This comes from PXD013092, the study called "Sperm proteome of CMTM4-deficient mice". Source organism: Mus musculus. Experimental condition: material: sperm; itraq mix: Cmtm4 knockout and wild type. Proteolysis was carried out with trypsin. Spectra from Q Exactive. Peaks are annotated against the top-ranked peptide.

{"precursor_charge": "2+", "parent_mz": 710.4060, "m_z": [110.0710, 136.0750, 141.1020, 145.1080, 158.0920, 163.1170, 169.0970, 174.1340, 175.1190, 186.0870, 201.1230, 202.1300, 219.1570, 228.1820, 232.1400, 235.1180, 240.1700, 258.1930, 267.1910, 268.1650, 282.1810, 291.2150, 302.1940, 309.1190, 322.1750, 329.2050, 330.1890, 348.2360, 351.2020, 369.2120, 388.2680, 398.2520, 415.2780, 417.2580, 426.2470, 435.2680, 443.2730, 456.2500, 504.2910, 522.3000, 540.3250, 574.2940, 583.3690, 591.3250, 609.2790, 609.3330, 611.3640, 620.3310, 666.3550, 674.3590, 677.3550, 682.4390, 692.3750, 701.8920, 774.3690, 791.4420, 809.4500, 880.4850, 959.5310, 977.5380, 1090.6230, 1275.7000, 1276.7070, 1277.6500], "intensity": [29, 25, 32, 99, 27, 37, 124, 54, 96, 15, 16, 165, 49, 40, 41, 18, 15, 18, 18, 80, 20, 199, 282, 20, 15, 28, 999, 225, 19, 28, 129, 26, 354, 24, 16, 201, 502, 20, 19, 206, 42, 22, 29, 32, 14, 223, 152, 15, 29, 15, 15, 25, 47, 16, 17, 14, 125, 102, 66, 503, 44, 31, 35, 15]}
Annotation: [(291.22, "y1 +K(itraq4)"), (348.24, "y2 +G"), (435.27, "y3 +S"), (522.30, "y4 +S"), (609.33, "y5 +S"), (809.45, "y7 +VT"), (880.49, "y8 +A"), (977.54, "y9 +P"), (1090.62, "y10 +L"), (202.13, "b1 +(itraq4)-G"), (330.19, "b2 +Q"), (443.27, "b3 +L"), (540.33, "b4 +P"), (611.36, "b5 +A"), (417.26, "y3-18"), (504.29, "y4-18"), (591.33, "y5-18"), (692.38, "y6-18"), (791.44, "y7-18"), (959.53, "y9-18"), (426.25, "b3-17"), (174.13, "a1"), (302.19, "a2"), (415.28, "a3"), (583.37, "a5"), (701.89, "p-17^2"), (141.10, "int PA-28"), (169.10, "int PA"), (201.12, "int VT"), (268.17, "int PAV"), (282.18, "int LPA"), (369.21, "int PAVT"), (145.11, "intact tag")]
Candidates: {"(itraq4)-GQLPAVTSSSGK(itraq4)": 0.99}
Modifications: an iTRAQ 4-plex tag on the N-terminus and an iTRAQ 4-plex tag on K12 | Theoretical neutral mass: 1418.7973 Da | Mass error: +0.1 ppm | Explained intensity: 85% | Bond coverage: 10 of 11 | Protein match: Transmembrane protein 89 (Tmem89, Q9DA04) | Position in protein: 107-118 | Measured neutral mass: 1418.797 Da